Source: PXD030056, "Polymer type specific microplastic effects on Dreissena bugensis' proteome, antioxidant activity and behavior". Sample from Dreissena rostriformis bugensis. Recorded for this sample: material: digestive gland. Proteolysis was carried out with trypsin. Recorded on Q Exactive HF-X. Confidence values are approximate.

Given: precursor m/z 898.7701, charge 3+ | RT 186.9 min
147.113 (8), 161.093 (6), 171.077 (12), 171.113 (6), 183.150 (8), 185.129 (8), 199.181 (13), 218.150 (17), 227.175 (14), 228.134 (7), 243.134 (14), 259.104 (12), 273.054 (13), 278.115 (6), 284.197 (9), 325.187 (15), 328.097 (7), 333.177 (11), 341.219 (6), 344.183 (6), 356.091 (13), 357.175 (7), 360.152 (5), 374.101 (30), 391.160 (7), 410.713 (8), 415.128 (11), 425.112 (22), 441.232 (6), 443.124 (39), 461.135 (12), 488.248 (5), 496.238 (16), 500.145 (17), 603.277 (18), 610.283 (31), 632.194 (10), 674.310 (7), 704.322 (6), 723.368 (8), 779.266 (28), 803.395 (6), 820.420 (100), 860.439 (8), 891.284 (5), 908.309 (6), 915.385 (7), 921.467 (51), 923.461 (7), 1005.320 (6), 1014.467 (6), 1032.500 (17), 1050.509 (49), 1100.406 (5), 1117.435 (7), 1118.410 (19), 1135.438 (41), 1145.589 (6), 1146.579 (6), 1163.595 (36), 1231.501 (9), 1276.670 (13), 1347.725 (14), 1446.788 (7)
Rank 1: C(pyrocam)ETSGNFENLLVALLETPINYDAK 75%
Precursor neutral mass: 2693.288 Da
Labelled peaks:
m/z 147.113: y1
m/z 218.150: y2
m/z 333.177: y3
m/z 496.238: y4
m/z 610.283: y5
m/z 723.368: y6
m/z 820.420: y7
m/z 410.713: y7++
m/z 921.467: y8
m/z 1050.509: y9
m/z 1163.595: y10
m/z 1276.670: y11
m/z 1347.725: y12
m/z 1446.788: y13
m/z 273.054: b2
m/z 374.101: b3
m/z 461.135: b4
m/z 632.194: b6
m/z 779.266: b7
m/z 908.309: b8
m/z 1135.438: b10
m/z 803.395: y7-NH3
m/z 1032.500: y9-H2O
m/z 1145.589: y10-H2O
m/z 356.091: b3-H2O
m/z 443.124: b4-H2O
m/z 500.145: b5-H2O
m/z 891.284: b8-NH3
m/z 1005.320: b9-NH3
m/z 1117.435: b10-H2O
m/z 1118.410: b10-NH3
m/z 1231.501: b11-NH3
m/z 171.113: VA internal
m/z 185.129: AL internal
m/z 199.181: LL-CO internal
m/z 227.175: LL internal
m/z 228.134: NL internal
m/z 243.134: LE internal
m/z 259.104: SGN internal
m/z 278.115: NY internal
m/z 284.197: LVA internal
m/z 325.187: PIN internal
m/z 341.219: NLL internal
m/z 344.183: LET internal
m/z 357.175: ENL internal
m/z 360.152: TSGN internal
m/z 391.160: NFE internal
m/z 441.232: LETP internal
m/z 488.248: PINY internal
m/z 603.277: PINYD internal
m/z 674.310: PINYDA internal